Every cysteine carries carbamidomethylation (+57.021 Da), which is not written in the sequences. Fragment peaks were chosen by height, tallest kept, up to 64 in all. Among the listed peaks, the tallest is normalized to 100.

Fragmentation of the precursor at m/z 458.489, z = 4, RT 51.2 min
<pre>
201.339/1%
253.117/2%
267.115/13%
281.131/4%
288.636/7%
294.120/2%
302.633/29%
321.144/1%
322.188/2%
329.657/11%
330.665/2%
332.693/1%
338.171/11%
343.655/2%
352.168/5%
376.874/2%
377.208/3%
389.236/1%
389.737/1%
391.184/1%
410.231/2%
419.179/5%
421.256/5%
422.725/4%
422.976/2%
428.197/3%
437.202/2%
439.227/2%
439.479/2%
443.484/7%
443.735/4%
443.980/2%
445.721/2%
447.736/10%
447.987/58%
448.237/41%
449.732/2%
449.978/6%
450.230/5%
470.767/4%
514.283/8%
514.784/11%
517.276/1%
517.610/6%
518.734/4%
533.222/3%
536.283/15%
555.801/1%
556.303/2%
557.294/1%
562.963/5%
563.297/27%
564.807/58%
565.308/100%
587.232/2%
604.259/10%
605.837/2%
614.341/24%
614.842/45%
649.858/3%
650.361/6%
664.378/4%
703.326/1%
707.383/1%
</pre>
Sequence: [+43.0058]-THHNAVTSYLKDVFR, 0.65; or something unlisted, 0.35
Measured neutral mass: 1829.927 Da
Peak assignments: 267.115 b4^2, 294.120 b5-17^2, 302.633 b5^2, 322.188 y2, 332.693 y5^2, 343.655 b6-17^2, 352.168 b6^2, 376.874 y9^3, 377.208 y9^3 isotope, 389.236 y6^2, 389.737 y6^2 isotope, 391.184 a3, 419.179 b3, 421.256 y3, 437.202 b8-18^2, 470.767 y7^2, 514.283 y8^2, 517.276 y13^3, 518.734 b9-18^2, 533.222 b4, 536.283 y4, 555.801 y9-18^2, 562.963 y14^3, 564.807 y9^2, 587.232 b5-17, 604.259 b5, 614.341 y10^2, 649.858 y11^2, 664.378 y5, 703.326 b6

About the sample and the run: Cleaved with trypsin. MS2 spectra: CID, acquired on LTQ Orbitrap.